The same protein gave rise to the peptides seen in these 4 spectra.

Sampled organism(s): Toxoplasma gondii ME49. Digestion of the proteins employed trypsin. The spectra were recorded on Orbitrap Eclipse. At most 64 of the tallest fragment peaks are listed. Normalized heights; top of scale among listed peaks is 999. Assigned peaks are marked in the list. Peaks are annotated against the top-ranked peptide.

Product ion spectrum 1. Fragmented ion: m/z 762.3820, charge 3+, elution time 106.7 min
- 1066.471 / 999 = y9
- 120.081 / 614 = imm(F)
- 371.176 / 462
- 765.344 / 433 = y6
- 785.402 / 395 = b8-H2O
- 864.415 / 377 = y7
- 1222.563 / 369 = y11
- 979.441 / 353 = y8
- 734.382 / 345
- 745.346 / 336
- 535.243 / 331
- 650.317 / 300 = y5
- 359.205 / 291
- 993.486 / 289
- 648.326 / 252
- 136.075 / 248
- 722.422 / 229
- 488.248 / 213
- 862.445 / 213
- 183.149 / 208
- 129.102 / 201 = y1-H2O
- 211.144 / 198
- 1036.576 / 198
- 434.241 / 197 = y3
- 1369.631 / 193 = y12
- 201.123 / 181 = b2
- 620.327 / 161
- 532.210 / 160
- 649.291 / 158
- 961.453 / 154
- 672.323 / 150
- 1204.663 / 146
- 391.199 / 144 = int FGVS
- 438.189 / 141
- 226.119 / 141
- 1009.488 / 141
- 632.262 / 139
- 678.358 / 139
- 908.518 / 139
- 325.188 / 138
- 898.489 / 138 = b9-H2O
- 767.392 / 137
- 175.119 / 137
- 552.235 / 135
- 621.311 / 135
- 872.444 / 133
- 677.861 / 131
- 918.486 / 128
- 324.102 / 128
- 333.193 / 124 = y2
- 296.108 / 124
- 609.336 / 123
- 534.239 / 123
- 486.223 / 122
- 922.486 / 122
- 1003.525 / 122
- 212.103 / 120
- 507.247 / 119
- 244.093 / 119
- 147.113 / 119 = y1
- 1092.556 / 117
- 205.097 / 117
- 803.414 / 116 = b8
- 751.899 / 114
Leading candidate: ISSTELATIFGVSDVDSETWK
Assignment confidence: very high, 99%

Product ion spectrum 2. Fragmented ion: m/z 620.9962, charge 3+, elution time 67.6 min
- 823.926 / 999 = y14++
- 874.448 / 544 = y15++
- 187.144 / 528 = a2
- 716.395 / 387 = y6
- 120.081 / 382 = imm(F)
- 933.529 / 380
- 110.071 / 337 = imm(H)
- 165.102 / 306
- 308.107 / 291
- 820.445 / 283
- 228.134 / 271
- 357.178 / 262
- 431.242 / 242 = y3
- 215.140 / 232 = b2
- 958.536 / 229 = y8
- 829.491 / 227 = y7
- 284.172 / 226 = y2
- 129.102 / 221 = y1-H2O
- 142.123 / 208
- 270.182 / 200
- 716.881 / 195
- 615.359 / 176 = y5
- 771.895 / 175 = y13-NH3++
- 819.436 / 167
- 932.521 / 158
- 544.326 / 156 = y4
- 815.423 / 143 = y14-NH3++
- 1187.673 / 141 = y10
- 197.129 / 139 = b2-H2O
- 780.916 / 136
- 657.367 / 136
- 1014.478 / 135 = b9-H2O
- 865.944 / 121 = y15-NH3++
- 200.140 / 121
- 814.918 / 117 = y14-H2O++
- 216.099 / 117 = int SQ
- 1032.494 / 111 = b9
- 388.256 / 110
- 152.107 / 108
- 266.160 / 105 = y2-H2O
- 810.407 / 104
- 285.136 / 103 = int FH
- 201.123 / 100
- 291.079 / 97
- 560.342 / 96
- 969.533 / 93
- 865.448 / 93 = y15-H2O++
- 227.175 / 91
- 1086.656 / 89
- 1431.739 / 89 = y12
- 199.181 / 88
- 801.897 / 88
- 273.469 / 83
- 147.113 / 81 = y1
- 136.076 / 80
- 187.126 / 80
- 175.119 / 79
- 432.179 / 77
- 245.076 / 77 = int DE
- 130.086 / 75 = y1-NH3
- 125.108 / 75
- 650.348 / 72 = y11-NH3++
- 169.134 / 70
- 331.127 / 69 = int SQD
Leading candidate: LTSQDETKELTAIFHK
Assignment confidence: very high, 99%
Likely also present: FC[Carbamidomethyl]IC[Carbamidomethyl]VTAIQK (2+, m/z 620.32): b2 (308.11), y3 (388.26), y5 (560.34), y7 (819.44), y8 (932.52)

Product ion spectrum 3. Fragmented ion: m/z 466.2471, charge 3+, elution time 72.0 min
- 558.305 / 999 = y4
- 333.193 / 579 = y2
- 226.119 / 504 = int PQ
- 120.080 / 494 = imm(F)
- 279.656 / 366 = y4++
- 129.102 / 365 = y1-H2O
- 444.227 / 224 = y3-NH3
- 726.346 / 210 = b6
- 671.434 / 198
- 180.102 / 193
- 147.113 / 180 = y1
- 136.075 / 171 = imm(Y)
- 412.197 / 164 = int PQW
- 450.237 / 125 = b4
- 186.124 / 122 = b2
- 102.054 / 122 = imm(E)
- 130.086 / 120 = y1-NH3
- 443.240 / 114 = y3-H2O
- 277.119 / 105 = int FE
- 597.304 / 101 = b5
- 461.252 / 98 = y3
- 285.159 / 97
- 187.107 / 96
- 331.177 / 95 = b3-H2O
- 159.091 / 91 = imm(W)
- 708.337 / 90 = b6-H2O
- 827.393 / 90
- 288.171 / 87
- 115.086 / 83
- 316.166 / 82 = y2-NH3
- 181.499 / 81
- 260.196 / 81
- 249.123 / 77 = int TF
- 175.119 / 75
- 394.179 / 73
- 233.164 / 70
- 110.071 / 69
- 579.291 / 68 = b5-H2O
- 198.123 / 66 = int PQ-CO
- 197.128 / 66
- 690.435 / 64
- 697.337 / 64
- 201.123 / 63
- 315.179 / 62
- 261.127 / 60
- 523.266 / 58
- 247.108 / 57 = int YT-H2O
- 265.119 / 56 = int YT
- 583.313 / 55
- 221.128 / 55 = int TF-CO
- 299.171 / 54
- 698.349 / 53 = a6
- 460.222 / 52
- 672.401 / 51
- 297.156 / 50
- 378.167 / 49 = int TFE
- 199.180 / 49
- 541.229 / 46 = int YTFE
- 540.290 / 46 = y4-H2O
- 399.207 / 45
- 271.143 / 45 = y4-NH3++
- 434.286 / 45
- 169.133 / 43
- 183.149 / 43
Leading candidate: GKYTFELPQWK
Assignment confidence: very high, 99%

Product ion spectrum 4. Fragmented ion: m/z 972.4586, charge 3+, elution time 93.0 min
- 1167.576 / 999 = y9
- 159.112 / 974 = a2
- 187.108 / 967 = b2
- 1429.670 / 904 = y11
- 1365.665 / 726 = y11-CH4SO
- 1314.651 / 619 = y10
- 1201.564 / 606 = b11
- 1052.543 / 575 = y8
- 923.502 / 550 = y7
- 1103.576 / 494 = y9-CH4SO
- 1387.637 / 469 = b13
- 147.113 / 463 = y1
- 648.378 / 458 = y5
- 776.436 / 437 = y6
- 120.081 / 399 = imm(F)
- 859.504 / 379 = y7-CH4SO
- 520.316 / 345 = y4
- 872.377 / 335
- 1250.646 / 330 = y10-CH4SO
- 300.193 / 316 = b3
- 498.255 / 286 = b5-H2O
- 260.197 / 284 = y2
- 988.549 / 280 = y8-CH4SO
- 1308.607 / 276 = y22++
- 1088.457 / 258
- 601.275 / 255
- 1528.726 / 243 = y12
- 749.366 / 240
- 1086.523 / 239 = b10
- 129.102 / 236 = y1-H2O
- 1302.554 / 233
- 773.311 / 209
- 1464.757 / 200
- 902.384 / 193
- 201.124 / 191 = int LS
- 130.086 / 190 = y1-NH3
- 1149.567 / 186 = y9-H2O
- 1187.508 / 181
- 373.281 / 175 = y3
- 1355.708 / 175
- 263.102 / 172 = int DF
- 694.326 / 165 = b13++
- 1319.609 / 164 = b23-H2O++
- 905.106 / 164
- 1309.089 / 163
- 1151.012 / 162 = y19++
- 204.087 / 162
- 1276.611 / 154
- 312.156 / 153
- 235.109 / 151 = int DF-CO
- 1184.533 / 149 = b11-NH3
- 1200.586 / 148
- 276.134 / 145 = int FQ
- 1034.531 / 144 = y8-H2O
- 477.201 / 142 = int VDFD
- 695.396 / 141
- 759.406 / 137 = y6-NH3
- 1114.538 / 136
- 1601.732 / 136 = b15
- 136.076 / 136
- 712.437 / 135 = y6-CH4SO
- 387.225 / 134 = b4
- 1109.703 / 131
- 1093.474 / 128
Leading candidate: SVLSEVDKNNDGEVDFDEFQQM[Oxidation]LLK
Assignment confidence: very high, 99%

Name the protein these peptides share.
non-specific serine/threonine protein kinase (CDPK1, A0A125YH30).

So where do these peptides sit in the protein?
GKYTFELPQWK (340-350), LTSQDETKELTAIFHK (426-441), ISSTELATIFGVSDVDSETWK (533-553), SVLSEVDKNNDGEVDFDEFQQMLLK (554-578).

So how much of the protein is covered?
Coverage by residue: 73 of 582 (13%).